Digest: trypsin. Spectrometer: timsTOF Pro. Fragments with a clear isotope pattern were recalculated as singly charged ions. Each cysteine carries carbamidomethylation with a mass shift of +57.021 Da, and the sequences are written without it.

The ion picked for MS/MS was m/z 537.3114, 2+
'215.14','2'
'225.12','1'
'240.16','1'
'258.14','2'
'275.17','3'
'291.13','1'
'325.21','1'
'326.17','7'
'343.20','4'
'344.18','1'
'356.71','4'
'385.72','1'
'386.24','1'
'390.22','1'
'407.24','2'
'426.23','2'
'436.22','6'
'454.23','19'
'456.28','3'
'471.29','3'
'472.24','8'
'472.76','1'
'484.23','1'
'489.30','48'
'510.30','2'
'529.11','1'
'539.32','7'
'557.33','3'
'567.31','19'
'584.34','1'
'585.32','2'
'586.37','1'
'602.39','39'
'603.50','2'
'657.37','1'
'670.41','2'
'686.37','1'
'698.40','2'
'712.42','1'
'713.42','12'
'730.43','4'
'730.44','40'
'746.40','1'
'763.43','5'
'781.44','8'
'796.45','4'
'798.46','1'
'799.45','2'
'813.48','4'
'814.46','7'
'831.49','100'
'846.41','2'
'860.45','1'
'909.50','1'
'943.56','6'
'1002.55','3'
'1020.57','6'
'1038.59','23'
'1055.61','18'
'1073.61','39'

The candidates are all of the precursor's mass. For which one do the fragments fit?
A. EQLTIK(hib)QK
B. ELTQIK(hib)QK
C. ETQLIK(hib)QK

The answer is B. Matched ions (b and y): 6 for A, 9 for B and 6 for C.

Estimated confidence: 0.90
Peak annotations: y2 275.17; y3 489.30; y4 602.39; y5 730.44; y6 831.49; b3 344.18; b4 472.24; b5 585.32; b6 799.45; y2-17 258.14; y3-18 471.29; y5-17 713.42; y6-18 813.48; y6-17 814.46; y6-18(2+) 407.24; b2-18 225.12; b3-18 326.17; b4-18 454.23; b5-18 567.31; b6-18 781.44; b7-18 909.50; a2 215.14; p 1073.61; int K(hib)Q 343.20; int QIK(hib) 456.28; int QIK(hib)Q 584.34